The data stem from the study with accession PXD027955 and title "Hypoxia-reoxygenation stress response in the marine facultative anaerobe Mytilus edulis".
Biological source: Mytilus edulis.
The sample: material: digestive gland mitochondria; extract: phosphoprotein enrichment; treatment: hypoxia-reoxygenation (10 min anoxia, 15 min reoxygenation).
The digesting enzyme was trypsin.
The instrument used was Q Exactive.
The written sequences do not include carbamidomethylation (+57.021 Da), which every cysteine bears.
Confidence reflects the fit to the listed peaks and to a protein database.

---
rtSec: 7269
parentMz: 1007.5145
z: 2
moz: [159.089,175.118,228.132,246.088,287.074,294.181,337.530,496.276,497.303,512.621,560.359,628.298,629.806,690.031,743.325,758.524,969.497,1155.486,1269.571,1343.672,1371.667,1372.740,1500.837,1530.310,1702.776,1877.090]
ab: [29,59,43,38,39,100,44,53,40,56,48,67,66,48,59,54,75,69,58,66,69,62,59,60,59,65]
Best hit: TRPSADDILSDSLFTTFK (90%)
Formula: C89H140N22O31
Theoretical neutral mass: 2013.0055 Da
Explained intensity: 37%
Bonds covered: 7 of 17
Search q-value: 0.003
Protein: non-specific serine/threonine protein kinase (MEDL_17241, A0A8S3R7B0)
Observed mass: 2013.014 Da
Order taken from the database: T1-D6, S10-S12, F17-K18
Fragment matches:
- 294.181: y2
- 969.497: b9
- 1371.667: b13
- 628.298: b6
- 1343.672: a13
- 629.806: b12 2+
- 743.325: b7
- 496.276: y4